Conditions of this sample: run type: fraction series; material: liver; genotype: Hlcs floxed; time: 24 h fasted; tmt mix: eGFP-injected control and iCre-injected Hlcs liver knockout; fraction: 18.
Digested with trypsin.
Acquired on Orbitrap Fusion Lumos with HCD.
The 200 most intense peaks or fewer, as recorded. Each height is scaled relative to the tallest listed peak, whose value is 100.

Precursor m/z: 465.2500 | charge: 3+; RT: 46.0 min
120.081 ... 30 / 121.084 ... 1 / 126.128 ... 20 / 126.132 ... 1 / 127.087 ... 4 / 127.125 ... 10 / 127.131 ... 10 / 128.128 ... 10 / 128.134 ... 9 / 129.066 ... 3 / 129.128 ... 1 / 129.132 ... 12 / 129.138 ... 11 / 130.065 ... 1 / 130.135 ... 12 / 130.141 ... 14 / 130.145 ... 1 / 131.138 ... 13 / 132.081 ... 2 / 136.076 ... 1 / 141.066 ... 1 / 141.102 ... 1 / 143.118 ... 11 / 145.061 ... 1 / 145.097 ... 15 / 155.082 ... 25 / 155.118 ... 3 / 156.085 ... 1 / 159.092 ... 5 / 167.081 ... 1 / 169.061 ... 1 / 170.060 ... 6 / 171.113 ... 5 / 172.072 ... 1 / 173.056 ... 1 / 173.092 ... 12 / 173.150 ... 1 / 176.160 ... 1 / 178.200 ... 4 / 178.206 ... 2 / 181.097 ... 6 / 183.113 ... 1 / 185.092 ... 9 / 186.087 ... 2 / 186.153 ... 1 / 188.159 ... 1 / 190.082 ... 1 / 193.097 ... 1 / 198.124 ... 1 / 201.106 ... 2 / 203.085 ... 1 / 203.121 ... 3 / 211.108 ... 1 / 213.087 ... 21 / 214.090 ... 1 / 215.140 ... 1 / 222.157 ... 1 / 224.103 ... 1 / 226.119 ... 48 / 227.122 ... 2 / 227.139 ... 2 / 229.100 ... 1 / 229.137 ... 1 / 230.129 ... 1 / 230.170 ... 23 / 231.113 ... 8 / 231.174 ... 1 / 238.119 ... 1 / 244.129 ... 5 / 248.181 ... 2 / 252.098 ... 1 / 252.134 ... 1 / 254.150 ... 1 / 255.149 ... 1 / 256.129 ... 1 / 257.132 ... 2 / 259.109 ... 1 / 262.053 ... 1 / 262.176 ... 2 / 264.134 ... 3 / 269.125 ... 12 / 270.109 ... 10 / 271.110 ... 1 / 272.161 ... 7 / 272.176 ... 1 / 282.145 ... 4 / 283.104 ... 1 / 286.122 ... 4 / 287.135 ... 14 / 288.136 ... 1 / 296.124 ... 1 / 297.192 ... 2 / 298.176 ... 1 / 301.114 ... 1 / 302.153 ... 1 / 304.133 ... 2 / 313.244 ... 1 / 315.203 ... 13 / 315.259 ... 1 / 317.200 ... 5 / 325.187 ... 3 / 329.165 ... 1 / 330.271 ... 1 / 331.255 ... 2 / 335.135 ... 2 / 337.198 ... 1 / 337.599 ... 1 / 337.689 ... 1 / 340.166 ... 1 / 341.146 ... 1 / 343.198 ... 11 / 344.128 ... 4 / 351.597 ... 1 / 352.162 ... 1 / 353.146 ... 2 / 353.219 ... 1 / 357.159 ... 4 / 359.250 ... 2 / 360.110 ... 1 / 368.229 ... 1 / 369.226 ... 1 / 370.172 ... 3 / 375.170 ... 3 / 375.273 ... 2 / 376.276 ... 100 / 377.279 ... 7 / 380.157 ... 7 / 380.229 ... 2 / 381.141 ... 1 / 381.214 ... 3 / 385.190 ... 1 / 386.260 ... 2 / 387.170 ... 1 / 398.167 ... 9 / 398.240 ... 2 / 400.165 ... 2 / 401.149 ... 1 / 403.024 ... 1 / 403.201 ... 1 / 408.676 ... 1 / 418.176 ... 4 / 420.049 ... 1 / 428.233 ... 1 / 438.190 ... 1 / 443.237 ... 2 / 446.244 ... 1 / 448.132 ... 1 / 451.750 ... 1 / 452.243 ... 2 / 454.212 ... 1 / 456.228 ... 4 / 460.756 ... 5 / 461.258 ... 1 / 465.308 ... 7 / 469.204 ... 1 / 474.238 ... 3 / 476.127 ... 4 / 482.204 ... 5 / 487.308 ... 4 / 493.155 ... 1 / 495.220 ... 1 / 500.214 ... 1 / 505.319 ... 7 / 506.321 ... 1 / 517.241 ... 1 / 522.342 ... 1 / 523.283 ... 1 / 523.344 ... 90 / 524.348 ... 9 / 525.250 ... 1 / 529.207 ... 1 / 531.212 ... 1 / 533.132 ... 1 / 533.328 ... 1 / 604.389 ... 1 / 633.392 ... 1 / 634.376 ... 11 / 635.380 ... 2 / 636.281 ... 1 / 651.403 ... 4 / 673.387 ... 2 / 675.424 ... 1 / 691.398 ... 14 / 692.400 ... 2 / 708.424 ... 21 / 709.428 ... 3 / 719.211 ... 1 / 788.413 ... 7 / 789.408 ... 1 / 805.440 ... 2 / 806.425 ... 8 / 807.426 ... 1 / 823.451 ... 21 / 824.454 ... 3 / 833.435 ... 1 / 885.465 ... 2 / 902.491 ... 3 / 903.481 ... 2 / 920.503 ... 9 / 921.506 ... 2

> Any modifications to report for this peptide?
Reportable modification: yes; a TMT 6/10/11-plex tag on K11.

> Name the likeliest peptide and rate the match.
ATAVMPDGQFK[TMT6plex]
Estimated confidence: 99%

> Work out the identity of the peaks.
120.081	immonium F
121.084	immonium F isotope
126.128	reporter ion
126.132	reporter ion
127.125	reporter ion
127.131	reporter ion
128.128	reporter ion
128.134	reporter ion
129.128	reporter ion
129.132	reporter ion
129.138	reporter ion
130.135	reporter ion
130.141	reporter ion
130.145	reporter ion
131.138	reporter ion
143.118	internal-AV-CO
145.061	internal-DG-CO
145.097	a2
155.082	b2-H2O
156.085	b2-H2O isotope
171.113	internal-AV
173.056	internal-DG
173.092	b2
185.092	internal-PD-CO
186.087	internal-GQ
201.106	internal-MP-CO
213.087	internal-PD
214.090	internal-PD isotope
226.119	b3-H2O
227.122	b3-H2O isotope
229.100	internal-MP
230.170	tag ion
231.174	tag ion isotope
244.129	b3
254.150	internal-TAV-H2O
262.176	y2++
270.109	internal-PDG
271.110	internal-PDG isotope
272.161	internal-TAV
301.114	internal-DGQ
302.153	internal-AVM
315.203	a4
325.187	b4-H2O
343.198	b4
344.128	internal-MPD
359.250	y1-NH3
376.276	y1
377.279	y1 isotope
398.167	internal-PDGQ
401.149	internal-MPDG
403.201	internal-TAVM
446.244	a5
451.750	y6-H2O++
452.243	y6-NH3++
456.228	b5-H2O
460.756	y6++
461.258	y6++ isotope
474.238	b5
523.344	y2
524.348	y2 isotope
633.392	y3-H2O
634.376	y3-NH3
635.380	y3-NH3 isotope
651.403	y3
691.398	y4-NH3
692.400	y4-NH3 isotope
708.424	y4
709.428	y4 isotope
805.440	y5-H2O
806.425	y5-NH3
807.426	y5-NH3 isotope
823.451	y5
824.454	y5 isotope
902.491	y6-H2O
903.481	y6-NH3
920.503	y6
921.506	y6 isotope

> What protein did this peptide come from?
Peroxiredoxin-1 (Prdx1, P35700), residues 17 to 27.

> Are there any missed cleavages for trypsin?
Zero.